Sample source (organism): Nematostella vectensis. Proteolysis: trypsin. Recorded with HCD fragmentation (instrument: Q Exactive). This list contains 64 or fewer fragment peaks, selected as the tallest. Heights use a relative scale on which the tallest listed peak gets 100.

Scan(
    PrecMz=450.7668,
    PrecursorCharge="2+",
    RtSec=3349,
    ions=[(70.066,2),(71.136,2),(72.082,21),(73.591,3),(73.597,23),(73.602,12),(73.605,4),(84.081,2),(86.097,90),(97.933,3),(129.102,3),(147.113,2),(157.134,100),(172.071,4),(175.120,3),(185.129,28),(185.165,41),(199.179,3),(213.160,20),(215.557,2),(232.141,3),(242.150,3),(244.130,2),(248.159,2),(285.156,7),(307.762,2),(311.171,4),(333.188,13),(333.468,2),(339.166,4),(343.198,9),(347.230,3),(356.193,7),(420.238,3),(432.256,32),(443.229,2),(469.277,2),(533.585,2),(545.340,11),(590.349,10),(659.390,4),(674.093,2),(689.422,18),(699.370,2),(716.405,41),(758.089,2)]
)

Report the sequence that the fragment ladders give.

The precursor at m/z 450.7668 with charge 2+ has a neutral mass of 899.519 Da.

Series: y; read from: C-terminus; start: water plus a proton (19.018):
y1 175.120: +156.102 = R
y2 232.141: +57.021 = G
y3 333.188: +101.047 = T
y4 432.256: +99.068 = V
y5 545.340: +113.084 = L/I
y6 659.390: +114.050 = N
y7 716.405: +57.015 = G
From the end of the y ladder to the whole peptide (MH+): 184.12 = maybe A + L/I; order not shown

Here is the b series, read from the N-terminus and starting from a proton (1.007):
b2 185.129: +184.122 = maybe A + L/I; order not shown
b3 242.150: +57.021 = G
b4 356.193: +114.043 = N
b5 469.277: +113.084 = L/I

Sequence with mass gaps: <184.122>GNLVTGR. L is written for L/I.

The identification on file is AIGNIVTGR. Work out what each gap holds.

184.122: AI, 184.121 by calculation
The peptide's calculated mass is 899.519 Da.

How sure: secure, 99%
Peak assignments: {"175.120": "y1+", "232.141": "y2+", "333.188": "y3+", "432.256": "y4+", "545.340": "y5+", "659.390": "y6+", "716.405": "y7+", "185.129": "b2+", "242.150": "b3+", "356.193": "b4+", "469.277": "b5+", "339.166": "b4-NH3+", "157.134": "a2+", "172.071": "internal GN", "185.165": "internal IV-CO", "213.160": "internal IV", "285.156": "internal IGN", "72.082": "Imm-V", "86.097": "Imm-L/I"}